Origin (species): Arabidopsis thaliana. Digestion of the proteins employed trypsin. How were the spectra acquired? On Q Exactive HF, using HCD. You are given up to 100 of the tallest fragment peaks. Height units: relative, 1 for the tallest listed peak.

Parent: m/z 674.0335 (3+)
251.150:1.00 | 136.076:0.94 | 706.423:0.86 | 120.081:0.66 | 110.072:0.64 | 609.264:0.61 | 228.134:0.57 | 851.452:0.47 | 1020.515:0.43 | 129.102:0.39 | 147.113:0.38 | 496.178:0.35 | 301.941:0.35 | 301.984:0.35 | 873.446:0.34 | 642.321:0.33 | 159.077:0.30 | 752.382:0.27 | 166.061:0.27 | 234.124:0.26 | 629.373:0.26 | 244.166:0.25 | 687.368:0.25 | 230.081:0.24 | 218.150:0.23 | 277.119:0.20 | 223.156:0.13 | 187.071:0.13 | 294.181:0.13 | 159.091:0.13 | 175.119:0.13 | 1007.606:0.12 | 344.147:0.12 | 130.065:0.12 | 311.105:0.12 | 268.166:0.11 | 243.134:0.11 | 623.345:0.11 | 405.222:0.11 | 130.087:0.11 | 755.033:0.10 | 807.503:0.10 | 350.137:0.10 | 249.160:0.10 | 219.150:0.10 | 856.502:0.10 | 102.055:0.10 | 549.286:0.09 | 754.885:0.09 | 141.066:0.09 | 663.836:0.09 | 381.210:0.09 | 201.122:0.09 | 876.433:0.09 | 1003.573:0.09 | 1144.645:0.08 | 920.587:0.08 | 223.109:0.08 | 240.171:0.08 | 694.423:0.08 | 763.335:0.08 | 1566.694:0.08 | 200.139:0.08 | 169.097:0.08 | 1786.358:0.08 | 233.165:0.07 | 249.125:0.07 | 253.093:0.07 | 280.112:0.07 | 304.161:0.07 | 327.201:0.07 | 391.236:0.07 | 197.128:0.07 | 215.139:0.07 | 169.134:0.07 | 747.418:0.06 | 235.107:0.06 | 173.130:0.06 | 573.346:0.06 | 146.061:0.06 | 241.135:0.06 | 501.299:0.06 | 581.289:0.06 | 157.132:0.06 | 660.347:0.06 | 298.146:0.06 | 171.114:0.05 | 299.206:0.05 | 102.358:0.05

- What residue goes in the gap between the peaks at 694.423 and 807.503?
  The residue mass of leucine or isoleucine (L/I) is 113.084, which matches the gap of 113.080.

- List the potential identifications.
  LHNEDPGIHSLLLSLYAK (0.99)

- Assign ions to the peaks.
  102.06 imm E
110.07 imm H
129.10 y(1)-H2O
130.09 y(1)-NH3
136.08 imm Y
147.11 y(1)
200.14 y(2)-H2O
201.12 y(2)-NH3
218.15 y(2)
223.16 a(2)
251.15 b(2)
268.17 int(PGI)
381.21 y(3)
405.22 int(PGIH)
496.18 int(HNED)
609.26 b(5)
629.37 y(11)++
663.84 b(12)++
694.42 y(6)
706.42 y(13)++
754.89 b(14)-H2O++
763.34 b(7)
807.50 y(7)
876.43 b(8)
920.59 y(8)
1007.61 y(9)

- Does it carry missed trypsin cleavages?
  No missed cleavages.

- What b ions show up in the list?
  b2, b5, b7, b8 and b12.

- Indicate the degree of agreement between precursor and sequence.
  Expected m/z 674.0336; deviation -0.1 ppm.

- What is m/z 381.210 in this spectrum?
  m/z 381.210 corresponds to y(3), i.e. the last 3 residues (YAK), charge 1+.